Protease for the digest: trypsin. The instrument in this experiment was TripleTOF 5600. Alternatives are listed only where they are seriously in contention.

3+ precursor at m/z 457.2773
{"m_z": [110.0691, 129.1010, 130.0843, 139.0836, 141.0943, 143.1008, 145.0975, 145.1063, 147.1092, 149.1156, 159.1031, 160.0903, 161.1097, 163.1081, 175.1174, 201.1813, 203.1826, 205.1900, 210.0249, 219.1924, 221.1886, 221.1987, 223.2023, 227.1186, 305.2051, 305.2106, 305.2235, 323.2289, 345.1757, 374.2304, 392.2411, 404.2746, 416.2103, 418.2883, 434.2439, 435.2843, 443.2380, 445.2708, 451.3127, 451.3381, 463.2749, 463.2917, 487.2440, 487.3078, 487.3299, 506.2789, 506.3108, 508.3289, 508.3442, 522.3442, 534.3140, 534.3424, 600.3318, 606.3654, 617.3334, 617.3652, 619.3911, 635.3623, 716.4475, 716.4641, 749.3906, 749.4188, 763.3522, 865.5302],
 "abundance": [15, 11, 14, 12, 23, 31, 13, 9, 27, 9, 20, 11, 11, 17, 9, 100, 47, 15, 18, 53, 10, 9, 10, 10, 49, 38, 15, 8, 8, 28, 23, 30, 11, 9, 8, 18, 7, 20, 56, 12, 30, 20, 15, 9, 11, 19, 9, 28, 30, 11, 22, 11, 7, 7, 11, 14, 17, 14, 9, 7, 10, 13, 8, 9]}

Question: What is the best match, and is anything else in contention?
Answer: {"(itraq8)-SAATNLGK(itraq8)": "99%"}

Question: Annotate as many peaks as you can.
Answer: 451.31: y1, 508.34: y2, 392.24: b1, 463.27: b2, 534.31: b3, 635.36: b4, 749.39: b5, 445.27: b2-H2O, 435.28: a2, 506.31: a3, 305.21: whole tag

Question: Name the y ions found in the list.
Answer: y1 and y2.

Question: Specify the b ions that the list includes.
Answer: b1, b2, b3, b4 and b5.